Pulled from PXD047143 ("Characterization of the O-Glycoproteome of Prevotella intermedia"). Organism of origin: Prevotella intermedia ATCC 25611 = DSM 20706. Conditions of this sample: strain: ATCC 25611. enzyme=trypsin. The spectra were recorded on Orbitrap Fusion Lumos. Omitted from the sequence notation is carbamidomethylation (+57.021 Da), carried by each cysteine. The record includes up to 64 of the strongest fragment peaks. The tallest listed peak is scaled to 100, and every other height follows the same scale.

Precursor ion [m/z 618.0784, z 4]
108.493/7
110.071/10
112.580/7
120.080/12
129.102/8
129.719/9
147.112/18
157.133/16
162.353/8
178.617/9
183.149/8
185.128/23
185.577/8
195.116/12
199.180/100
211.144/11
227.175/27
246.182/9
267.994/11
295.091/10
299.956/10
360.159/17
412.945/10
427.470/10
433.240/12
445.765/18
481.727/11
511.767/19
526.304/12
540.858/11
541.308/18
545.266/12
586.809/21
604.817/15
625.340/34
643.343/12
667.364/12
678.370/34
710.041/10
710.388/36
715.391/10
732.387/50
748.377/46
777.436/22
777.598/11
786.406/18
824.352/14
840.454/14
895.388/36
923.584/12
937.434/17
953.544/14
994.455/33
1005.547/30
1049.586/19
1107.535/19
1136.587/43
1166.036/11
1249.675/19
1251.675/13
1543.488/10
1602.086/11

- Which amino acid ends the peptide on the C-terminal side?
  It is lysine (K).

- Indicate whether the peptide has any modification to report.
  No modifications to list.

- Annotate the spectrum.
  y1 +K at 147.11; y2 +V at 246.18; y5 +SHA at 541.31; y6 +H at 678.37; y7 +V at 777.44; y8++ +I at 445.77; y9 +D at 1005.55; y10 +M at 1136.59; y11 +I at 1249.68; y11++ at 625.34; y13++ +AV at 710.39; y18+++ at 643.34; y20+++ +EA at 710.04; y21+++ +D at 748.38; b2 +LI at 227.18; b9 at 937.43; b13++ at 667.36; y1-H2O at 129.10; a2 at 199.18; IA-CO internal at 157.13; IA internal at 185.13; IMD internal at 360.16; imm H at 110.07

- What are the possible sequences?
  LIDEAHSNGIAVIMDIVHSHAVK
Posterior probability: 99%